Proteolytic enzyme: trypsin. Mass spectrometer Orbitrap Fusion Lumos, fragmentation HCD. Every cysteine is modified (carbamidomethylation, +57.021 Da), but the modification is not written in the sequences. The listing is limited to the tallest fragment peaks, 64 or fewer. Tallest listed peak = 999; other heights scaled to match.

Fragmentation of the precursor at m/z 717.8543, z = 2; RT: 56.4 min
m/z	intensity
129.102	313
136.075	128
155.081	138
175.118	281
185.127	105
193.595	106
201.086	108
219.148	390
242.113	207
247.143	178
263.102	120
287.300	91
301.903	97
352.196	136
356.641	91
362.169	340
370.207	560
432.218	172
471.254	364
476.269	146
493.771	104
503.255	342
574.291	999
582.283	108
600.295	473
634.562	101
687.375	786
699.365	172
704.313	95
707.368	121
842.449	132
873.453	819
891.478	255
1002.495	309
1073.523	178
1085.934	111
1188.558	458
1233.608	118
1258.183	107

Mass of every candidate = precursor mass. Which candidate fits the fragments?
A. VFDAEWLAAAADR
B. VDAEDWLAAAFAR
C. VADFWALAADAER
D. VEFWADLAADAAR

A, namely VFDAEWLAAAADR. For the b and y ions, the match counts are 11 for A, 1 for B, 2 for C and 6 for D.

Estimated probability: 0.99
Annotation: 175.118 y_1, 432.218 y_4, 503.255 y_5, 574.291 y_6, 687.375 y_7, 873.453 y_8, 1002.495 y_9, 1073.523 y_10, 1188.558 y_11, 247.143 b_2, 362.169 b_3, 219.148 a_2, 185.127 internal-LA, 201.086 internal-AE, 263.102 internal-FD